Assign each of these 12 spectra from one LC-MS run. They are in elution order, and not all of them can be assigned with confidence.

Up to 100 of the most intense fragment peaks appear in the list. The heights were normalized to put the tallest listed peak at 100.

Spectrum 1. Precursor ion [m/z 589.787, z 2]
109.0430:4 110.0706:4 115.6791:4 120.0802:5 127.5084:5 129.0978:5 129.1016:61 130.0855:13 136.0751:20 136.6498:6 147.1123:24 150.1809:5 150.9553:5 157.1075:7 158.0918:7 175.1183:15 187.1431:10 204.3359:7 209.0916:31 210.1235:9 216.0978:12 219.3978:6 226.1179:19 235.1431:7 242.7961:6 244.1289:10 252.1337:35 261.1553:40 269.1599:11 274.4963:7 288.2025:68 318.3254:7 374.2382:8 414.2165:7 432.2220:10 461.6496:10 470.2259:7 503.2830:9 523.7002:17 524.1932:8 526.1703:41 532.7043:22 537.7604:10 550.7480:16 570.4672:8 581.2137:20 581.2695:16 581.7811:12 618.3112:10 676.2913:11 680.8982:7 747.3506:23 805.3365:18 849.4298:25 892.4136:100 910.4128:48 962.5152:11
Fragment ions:
m/z 147.1123: y1 +K
m/z 261.1553: y2 +N
m/z 374.2382: y3 +I
m/z 503.2830: y4 +E
m/z 618.3112: y5 +D
m/z 747.3506: y6 +E
m/z 910.4128: y7 +Y
m/z 269.1599: b2 +(+26.02)-NK
m/z 432.2220: b3 +Y
m/z 676.2913: b5 +ED
m/z 805.3365: b6 +E
m/z 129.1016: y1-H2O
m/z 130.0855: y1-NH3
m/z 244.1289: y2-NH3
m/z 252.1337: b2-NH3
m/z 414.2165: b3-H2O
m/z 581.2695: p-NH3^2+
m/z 136.0751: imm(Y)
Rank 1: (+26.02)-NKYEDEINK
Est. probability: 90%
PTMs: an acetaldehyde adduct on the N-terminus
Monoisotopic mass: 1177.5615 Da

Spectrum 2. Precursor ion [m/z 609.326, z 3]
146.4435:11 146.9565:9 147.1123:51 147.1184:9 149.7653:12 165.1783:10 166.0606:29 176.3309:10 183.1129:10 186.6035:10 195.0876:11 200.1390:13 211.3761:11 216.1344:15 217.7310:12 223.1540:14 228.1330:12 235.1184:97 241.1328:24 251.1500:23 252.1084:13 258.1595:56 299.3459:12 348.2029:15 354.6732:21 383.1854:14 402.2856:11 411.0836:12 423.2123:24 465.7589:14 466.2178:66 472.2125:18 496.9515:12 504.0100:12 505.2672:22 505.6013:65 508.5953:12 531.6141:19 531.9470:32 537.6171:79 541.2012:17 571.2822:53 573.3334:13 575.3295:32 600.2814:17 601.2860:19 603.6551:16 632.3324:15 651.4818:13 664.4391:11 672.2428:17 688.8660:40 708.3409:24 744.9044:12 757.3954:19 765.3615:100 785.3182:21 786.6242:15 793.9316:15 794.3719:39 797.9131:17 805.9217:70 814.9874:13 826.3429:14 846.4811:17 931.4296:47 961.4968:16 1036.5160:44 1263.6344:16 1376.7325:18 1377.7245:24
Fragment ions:
m/z 147.1123: y1 +K
m/z 472.2125: y4 +DH(+15.99)G
m/z 571.2822: y5 +V
m/z 708.3409: y6 +H
m/z 354.6732: y6^2+
m/z 765.3615: y7 +G
m/z 383.1854: y7^2+
m/z 1036.5160: y10 +GTI
m/z 1263.6344: y12 +NI
m/z 1376.7325: y13 +L
m/z 688.8660: y13^2+
m/z 757.3954: y14^2+ +H
m/z 505.2672: y14^3+
m/z 805.9217: y15^2+ +P
m/z 537.6171: y15^3+
m/z 216.1344: b2 +SK
m/z 465.7589: b9-H2O^2+
m/z 603.6551: p-NH3^3+
m/z 348.2029: internal PHL
m/z 575.3295: internal PHLNI
m/z 1377.7245: y13 isotope
Rank 1: SKPHLNIGTIGHVDH(+15.99)GK
Est. probability: 70%

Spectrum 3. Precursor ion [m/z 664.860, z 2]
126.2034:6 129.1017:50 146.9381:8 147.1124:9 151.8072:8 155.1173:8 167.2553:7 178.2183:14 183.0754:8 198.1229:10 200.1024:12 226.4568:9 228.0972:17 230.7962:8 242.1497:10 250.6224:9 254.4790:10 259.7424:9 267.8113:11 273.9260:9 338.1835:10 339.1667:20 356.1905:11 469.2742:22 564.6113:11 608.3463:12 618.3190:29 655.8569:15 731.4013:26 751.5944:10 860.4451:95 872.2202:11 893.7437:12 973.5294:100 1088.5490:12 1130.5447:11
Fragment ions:
m/z 618.3190: y5
m/z 731.4013: y6 +I
m/z 860.4451: y7 +E
m/z 973.5294: y8 +I
m/z 228.0972: b2 +(+26.02)-NS
m/z 356.1905: b3 +K
m/z 469.2742: b4 +I
m/z 338.1835: b3-H2O
m/z 339.1667: b3-NH3
m/z 200.1024: a2
m/z 655.8569: p-H2O^2+
Rank 1: (+26.02)-NSKIEISELNR
Est. probability: 85%
PTMs: an acetaldehyde adduct on the N-terminus
Monoisotopic mass: 1327.7096 Da

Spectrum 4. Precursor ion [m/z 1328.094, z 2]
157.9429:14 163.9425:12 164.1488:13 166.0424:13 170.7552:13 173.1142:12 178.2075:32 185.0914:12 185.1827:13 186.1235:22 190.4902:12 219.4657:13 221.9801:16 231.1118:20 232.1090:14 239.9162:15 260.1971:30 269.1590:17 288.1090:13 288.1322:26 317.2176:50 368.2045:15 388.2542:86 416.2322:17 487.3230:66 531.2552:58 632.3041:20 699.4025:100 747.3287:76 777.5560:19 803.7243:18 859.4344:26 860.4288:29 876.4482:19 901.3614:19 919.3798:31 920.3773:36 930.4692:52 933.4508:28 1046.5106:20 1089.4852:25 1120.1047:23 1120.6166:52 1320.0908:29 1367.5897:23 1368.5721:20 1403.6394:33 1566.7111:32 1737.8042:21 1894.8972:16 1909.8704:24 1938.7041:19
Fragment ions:
m/z 260.1971: y2 +LK
m/z 317.2176: y3 +G
m/z 388.2542: y4 +A
m/z 487.3230: y5 +V
m/z 699.4025: y7 +PD
m/z 859.4344: y8 +C(+57.02)
m/z 930.4692: y9 +A
m/z 1403.6394: y13
m/z 1566.7111: y14 +Y
m/z 231.1118: b2 +(+26.02)-FG
m/z 288.1322: b3 +G
m/z 416.2322: b4 +K
m/z 531.2552: b5 +D
m/z 632.3041: b6 +T
m/z 747.3287: b7 +D
m/z 919.3798: b9 +GD
m/z 1089.4852: b11 +GI
m/z 1367.5897: b13 +YD
m/z 901.3614: b9-H2O
m/z 186.1235: internal GK
m/z 920.3773: b9 isotope
Rank 1: (+26.02)-FGGKDTDGDGIYDKDDAC(+57.02)PDVAGLK
Est. probability: 90%
PTMs: an acetaldehyde adduct on the N-terminus and carbamidomethylation on C18
Monoisotopic mass: 2654.1806 Da

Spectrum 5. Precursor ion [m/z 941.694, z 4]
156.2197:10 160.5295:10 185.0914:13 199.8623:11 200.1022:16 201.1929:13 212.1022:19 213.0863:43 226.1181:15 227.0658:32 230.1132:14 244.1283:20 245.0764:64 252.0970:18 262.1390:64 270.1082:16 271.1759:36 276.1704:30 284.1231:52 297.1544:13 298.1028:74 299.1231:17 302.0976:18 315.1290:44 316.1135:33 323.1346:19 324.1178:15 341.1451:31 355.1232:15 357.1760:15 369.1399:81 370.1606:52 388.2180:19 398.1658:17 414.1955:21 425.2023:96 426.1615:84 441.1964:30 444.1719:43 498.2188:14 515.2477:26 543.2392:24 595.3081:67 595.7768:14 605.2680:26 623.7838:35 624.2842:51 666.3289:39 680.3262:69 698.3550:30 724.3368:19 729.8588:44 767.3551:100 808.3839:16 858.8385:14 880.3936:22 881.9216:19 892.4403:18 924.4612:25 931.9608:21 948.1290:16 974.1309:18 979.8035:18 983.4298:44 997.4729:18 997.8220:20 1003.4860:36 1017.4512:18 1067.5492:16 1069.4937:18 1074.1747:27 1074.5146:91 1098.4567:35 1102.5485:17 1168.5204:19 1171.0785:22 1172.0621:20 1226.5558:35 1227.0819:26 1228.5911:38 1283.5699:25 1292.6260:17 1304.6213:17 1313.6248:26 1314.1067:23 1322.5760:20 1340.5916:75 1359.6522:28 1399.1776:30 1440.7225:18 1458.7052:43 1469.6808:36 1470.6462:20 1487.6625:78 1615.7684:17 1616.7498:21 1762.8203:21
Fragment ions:
m/z 262.1390: y2 +DK
m/z 425.2023: y3 +Y
m/z 595.3081: y5 +GI
m/z 767.3551: y7 +GD
m/z 983.4298: y9 +TD
m/z 1098.4567: y10 +D
m/z 1226.5558: y11 +K
m/z 1283.5699: y12 +G
m/z 1340.5916: y13 +G
m/z 1487.6625: y14 +F
m/z 1615.7684: y15 +K
m/z 808.3839: y15^2+
m/z 1762.8203: y16 +F
m/z 881.9216: y16^2+
m/z 1102.5485: y21^2+
m/z 1171.0785: y22^2+ +H
m/z 979.8035: y27^3+
m/z 1003.4860: y28^3+ +A
m/z 1074.1747: y30^3+ +PD
m/z 245.0764: b2 +ED
m/z 316.1135: b3 +A
m/z 444.1719: b5 +AG
m/z 543.2392: b6 +V
m/z 1074.5146: b21^2+
m/z 244.1283: y2-H2O
m/z 605.2680: y11-NH3^2+
m/z 1322.5760: y13-H2O
m/z 1470.6462: y14-NH3
m/z 227.0658: b2-H2O
m/z 298.1028: b3-H2O
m/z 369.1399: b4-H2O
m/z 426.1615: b5-H2O
m/z 515.2477: a6
m/z 185.0914: internal PS
m/z 200.1022: internal AAG
m/z 212.1022: internal TAG-H2O
m/z 213.0863: internal PD
m/z 230.1132: internal TAG
m/z 276.1704: internal FK
m/z 284.1231: internal PDA
m/z 315.1290: internal DAAG
Rank 1: EDAAGVPDAPSHFQHTAGLVFKFGGKDTDGDGIYDK selected as M+1
Est. probability: 98%
PTMs: none
Elemental formula: C167H244N44O56
Monoisotopic mass: 3761.7598 Da

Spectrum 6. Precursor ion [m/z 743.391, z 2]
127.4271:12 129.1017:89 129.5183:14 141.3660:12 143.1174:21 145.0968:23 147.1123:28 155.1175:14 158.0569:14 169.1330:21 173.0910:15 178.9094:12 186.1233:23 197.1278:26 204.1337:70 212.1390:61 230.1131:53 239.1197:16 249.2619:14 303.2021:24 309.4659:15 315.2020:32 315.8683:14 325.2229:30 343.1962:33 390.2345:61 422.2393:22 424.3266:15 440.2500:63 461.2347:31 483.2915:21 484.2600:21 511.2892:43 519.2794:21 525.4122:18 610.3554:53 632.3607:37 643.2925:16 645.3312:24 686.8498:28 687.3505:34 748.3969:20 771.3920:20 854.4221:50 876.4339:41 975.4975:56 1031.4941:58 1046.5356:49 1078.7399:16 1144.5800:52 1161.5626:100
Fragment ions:
m/z 147.1123: y1 +K
m/z 204.1337: y2 +G
m/z 303.2021: y3 +V
m/z 390.2345: y4 +S
m/z 519.2794: y5 +E
m/z 632.3607: y6 +L
m/z 876.4339: y8 +ED
m/z 975.4975: y9 +V
m/z 1046.5356: y10 +A
m/z 1161.5626: y11 +D
m/z 645.3312: y12^2+ +K
m/z 197.1278: b2 +(+26.02)-LG
m/z 325.2229: b3 +K
m/z 440.2500: b4 +D
m/z 511.2892: b5 +A
m/z 610.3554: b6 +V
m/z 854.4221: b8 +ED
m/z 484.2600: b9^2+ +L
m/z 129.1017: y1-H2O
m/z 186.1233: y2-H2O
m/z 422.2393: b4-H2O
m/z 169.1330: a2
m/z 483.2915: a5
Rank 1: (+26.02)-LGKDAVEDLESVGK
Est. probability: 85%
PTMs: an acetaldehyde adduct on the N-terminus
Monoisotopic mass: 1484.7722 Da

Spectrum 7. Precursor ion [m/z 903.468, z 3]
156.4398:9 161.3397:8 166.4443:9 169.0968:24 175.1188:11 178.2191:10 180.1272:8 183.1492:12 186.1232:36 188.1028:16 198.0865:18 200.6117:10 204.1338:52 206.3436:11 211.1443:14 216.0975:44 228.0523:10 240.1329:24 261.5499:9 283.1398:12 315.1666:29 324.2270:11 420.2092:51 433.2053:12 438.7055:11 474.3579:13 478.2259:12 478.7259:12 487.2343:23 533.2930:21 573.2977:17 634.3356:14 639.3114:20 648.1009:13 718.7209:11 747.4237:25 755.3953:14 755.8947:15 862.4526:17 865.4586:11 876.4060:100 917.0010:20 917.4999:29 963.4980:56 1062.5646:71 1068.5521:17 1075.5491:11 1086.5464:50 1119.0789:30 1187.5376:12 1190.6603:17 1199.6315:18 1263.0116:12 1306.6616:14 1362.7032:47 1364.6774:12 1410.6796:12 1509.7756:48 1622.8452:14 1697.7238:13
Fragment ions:
m/z 204.1338: y2 +GK
m/z 420.2092: y4 +SE
m/z 533.2930: y5 +L
m/z 634.3356: y6 +T
m/z 747.4237: y7 +L
m/z 862.4526: y8 +D
m/z 963.4980: y9 +T
m/z 1062.5646: y10 +V
m/z 1190.6603: y11 +K
m/z 1362.7032: y13 +GD
m/z 1509.7756: y14 +F
m/z 755.3953: y14^2+
m/z 1622.8452: y15 +I
m/z 917.0010: y17^2+ +PI
m/z 1068.5521: y20^2+ +TSD
m/z 1119.0789: y21^2+ +T
m/z 865.4586: y24^3+ +TAK(+57.02)
m/z 216.0975: b2 +NT
m/z 573.2977: b5 +AK(+57.02)T
m/z 876.4060: b8 +TSD
m/z 438.7055: b8^2+
m/z 487.2343: b9^2+ +P
m/z 1086.5464: b10 +I
m/z 1199.6315: b11 +I
m/z 186.1232: y2-H2O
m/z 315.1666: y3-H2O
m/z 198.0865: b2-H2O
m/z 478.2259: b9-H2O^2+
m/z 478.7259: b9-NH3^2+
m/z 188.1028: a2
m/z 183.1492: internal PI-CO
m/z 211.1443: internal PI
m/z 324.2270: internal PII
m/z 433.2053: internal IFGD
m/z 755.8947: y14^2+ isotope
m/z 917.4999: y17^2+ isotope
Rank 1: NTAK(+57.02)TTSDPIIFGDKVTDLTLSEGK
Est. probability: 75%

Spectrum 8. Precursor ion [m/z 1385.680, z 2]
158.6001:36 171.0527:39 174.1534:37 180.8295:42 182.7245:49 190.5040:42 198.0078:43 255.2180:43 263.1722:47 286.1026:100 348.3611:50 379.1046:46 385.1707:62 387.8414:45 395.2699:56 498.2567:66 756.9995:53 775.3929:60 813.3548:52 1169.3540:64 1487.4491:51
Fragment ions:
m/z 775.3929: y7
m/z 286.1026: b2 +(+42.01)-EN
m/z 385.1707: b3 +V
m/z 498.2567: b4 +I
Rank 1: (+42.01)-ENVIAGESGGITQHIGAYGVTLDNGQK
Est. probability: 40%

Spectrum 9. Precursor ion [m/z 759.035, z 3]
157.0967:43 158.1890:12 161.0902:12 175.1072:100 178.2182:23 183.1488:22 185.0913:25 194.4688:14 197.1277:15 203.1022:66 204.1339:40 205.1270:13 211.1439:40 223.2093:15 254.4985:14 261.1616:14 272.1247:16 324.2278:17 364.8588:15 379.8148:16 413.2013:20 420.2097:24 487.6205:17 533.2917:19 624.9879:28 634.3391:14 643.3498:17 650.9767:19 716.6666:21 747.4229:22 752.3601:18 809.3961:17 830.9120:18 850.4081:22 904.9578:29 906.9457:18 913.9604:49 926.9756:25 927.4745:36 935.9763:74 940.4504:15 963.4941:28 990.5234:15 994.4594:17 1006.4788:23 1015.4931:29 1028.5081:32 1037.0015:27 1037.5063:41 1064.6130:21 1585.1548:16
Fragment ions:
m/z 204.1339: y2 +GK
m/z 420.2097: y4 +SE
m/z 533.2917: y5 +L
m/z 634.3391: y6 +T
m/z 747.4229: y7 +L
m/z 963.4941: y9 +TD
m/z 830.9120: y15^2+
m/z 935.9763: y17^2+ +PI
m/z 1037.0015: y19^2+ +SD
m/z 203.1022: b2 +TT
m/z 926.9756: y17-H2O^2+
m/z 185.0913: b2-H2O
m/z 272.1247: b3-H2O
m/z 175.1072: a2
m/z 183.1488: internal PI-CO
m/z 211.1439: internal PI
m/z 261.1616: internal IF
m/z 324.2278: internal PII
m/z 413.2013: internal SDPI
m/z 927.4745: y17-H2O^2+ isotope
m/z 1037.5063: y19^2+ isotope
Rank 1: TTSDPIIFGDKVTDLTLSEGK plus a calcium ion in place of two protons (+37.947 Da), site not determined
Est. probability: 40%

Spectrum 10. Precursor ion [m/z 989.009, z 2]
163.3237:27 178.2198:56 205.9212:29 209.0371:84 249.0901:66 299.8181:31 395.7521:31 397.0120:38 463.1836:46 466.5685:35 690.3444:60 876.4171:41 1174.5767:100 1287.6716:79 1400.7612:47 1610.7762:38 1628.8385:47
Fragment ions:
m/z 690.3444: y7
m/z 876.4171: y8 +W
m/z 1174.5767: y11 +GLQ
m/z 1287.6716: y12 +L
m/z 1400.7612: y13 +L
m/z 1628.8385: y15 +DL
m/z 249.0901: b2 +M(+15.99)T
m/z 463.1836: b4 +VD
Rank 1: M(+15.99)TVDLLLGLQWGDEGKGK selected as M+1
Est. probability: 90%
PTMs: oxidation on M1
Elemental formula: C87H142N22O28S
Monoisotopic mass: 1975.0085 Da

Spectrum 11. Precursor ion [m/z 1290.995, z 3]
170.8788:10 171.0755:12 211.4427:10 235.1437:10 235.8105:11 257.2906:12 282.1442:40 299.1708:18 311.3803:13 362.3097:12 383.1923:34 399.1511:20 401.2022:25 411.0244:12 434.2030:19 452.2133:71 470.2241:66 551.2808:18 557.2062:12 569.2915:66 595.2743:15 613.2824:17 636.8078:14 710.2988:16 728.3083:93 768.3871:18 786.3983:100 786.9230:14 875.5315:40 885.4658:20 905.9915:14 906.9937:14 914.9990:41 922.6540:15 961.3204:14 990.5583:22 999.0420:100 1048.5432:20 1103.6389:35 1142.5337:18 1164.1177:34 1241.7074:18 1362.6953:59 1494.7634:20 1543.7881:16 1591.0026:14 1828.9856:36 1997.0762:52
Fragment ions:
m/z 875.5315: y8
m/z 990.5583: y9 +D
m/z 1103.6389: y10 +L
m/z 1828.9856: y17
m/z 914.9990: y17^2+
m/z 1997.0762: y19 +PA
m/z 999.0420: y19^2+
m/z 1362.6953: y26^2+
m/z 401.2022: b4
m/z 786.3983: b8
m/z 885.4658: b9 +V
m/z 905.9915: y17-H2O^2+
m/z 282.1442: b3-H2O
m/z 383.1923: b4-H2O
m/z 470.2241: b5-H2O
m/z 569.2915: b6-H2O
m/z 768.3871: b8-H2O
m/z 299.1708: internal VQA
m/z 399.1511: internal PADD
m/z 613.2824: internal PADDLT
Rank 1: (+42.01)-GSITSVQAVYVPADDLTDPAPATTFAHLDATTVLSRK
Est. probability: 40%

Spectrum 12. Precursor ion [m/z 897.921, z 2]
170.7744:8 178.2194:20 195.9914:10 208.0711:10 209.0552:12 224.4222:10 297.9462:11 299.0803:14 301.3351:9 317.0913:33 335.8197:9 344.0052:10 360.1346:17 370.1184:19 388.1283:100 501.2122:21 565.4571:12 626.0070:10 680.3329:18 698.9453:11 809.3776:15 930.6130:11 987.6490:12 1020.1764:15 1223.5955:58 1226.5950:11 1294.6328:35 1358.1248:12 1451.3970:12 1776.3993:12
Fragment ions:
m/z 680.3329: y6
m/z 809.3776: y7 +E
m/z 1223.5955: y11
m/z 1294.6328: y12 +A
m/z 317.0913: b2 +(+42.01)-C(+57.02)N
m/z 388.1283: b3 +A
m/z 501.2122: b4 +I
m/z 299.0803: b2-H2O
m/z 370.1184: b3-H2O
m/z 360.1346: a3
Rank 1: (+42.01)-C(+57.02)NAIAPGFIETEMTAK
Est. probability: 35%

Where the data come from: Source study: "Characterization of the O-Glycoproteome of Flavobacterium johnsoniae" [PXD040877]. This one is from Flavobacterium johnsoniae UW101. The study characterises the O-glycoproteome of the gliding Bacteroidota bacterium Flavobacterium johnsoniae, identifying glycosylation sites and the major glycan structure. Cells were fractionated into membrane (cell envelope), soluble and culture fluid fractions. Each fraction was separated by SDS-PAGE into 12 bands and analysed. Experimental condition: strain: UW101; extract: SDS-PAGE gel bands, trypsin digest. The protease used was trypsin. Spectra from Orbitrap Fusion Lumos.